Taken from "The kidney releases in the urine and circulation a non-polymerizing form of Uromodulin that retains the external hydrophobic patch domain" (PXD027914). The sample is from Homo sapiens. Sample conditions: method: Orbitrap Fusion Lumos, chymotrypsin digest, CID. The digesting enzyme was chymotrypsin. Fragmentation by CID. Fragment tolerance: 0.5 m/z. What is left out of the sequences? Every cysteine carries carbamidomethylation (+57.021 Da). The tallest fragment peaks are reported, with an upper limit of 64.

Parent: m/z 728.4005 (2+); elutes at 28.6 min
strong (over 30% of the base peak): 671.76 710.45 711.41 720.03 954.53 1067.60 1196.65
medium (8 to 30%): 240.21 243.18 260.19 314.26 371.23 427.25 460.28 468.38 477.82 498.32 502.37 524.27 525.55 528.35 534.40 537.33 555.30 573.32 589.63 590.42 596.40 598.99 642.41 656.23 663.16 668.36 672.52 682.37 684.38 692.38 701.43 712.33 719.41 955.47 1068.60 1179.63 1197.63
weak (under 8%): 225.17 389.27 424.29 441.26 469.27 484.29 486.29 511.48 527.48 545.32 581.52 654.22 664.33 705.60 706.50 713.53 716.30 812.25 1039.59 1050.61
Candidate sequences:
- NGIRSNSPQLEKL (0.99)
PTMs: none | Precursor mass error: +1.6 ppm | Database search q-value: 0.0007 | From protein: Cubilin (CUBN, O60494) | Neutral mass: 1454.786 Da
Marked peaks: 260.19 = y2; 389.27 = y3; 502.37 = y4; 671.76 = y12++; 441.26 = b4; 528.35 = b5; 642.41 = b6; 954.53 = b9; 477.82 = b9++; 1067.60 = b10; 534.40 = b10++; 1196.65 = b11; 598.99 = b11++; 243.18 = y2-NH3; 371.23 = y3-H2O; 484.29 = y4-H2O; 710.45 = y6-NH3; 424.29 = b4-NH3; 511.48 = b5-NH3; 1050.61 = b10-NH3; 1179.63 = b11-NH3; 701.43 = a7; 1039.59 = a10; 719.41 = parent-H2O++; 711.41 = y6-NH3 iso1; 955.47 = b9 iso1; 1068.60 = b10 iso1; 1197.63 = b11 iso1